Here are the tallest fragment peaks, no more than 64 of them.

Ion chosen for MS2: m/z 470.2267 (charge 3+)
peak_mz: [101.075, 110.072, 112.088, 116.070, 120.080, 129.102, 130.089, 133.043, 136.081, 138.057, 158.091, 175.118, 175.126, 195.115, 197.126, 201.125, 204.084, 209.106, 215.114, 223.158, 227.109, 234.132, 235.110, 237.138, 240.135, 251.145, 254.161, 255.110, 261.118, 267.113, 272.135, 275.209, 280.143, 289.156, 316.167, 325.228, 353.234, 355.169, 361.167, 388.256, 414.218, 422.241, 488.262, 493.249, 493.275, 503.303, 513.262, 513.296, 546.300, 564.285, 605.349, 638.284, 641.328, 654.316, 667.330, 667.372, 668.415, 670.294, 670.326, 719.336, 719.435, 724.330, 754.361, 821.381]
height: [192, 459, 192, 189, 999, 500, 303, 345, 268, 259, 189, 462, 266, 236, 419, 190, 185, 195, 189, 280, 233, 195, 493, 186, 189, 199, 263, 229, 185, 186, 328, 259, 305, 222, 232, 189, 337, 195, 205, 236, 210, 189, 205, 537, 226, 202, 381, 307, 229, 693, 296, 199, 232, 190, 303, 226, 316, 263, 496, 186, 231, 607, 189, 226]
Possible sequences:
  RPVC[Carbamidomethyl]ATC[Carbamidomethyl]AGFGGR (0.99)
Monoisotopic mass: 1407.6500 Da
Cleavages seen: 7 of 12
Taxon: Mus musculus
Order not fixed by the main ion series: R1-P2, A5-T6, G9-G12
Peak annotations: 112.088 immonium R-NH3 | 120.080 immonium F | 133.043 immonium C(cam) | 158.091 y1-NH3+ | 175.118 y1+ | 215.114 y2-NH3+ | 237.138 b2-NH3+ | 254.161 b2+ | 272.135 y3-NH3+ | 353.234 b3+ | 493.249 y5+ | 513.262 b4+ | 564.285 y6+ | 667.330 b6-H2O+ | 724.330 y7+

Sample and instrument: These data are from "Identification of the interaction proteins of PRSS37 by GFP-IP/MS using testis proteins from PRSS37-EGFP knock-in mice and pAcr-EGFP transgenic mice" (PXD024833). Sample organism: Mus musculus. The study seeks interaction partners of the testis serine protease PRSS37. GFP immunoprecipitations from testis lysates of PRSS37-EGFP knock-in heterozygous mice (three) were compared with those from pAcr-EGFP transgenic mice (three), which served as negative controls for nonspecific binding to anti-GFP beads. Experimental condition: material: testis; genotype: PRSS37-EGFP knock-in heterozygous; extract: anti-GFP immunoprecipitation. Proteolytic enzyme: trypsin. Spectrometer: TripleTOF 5600.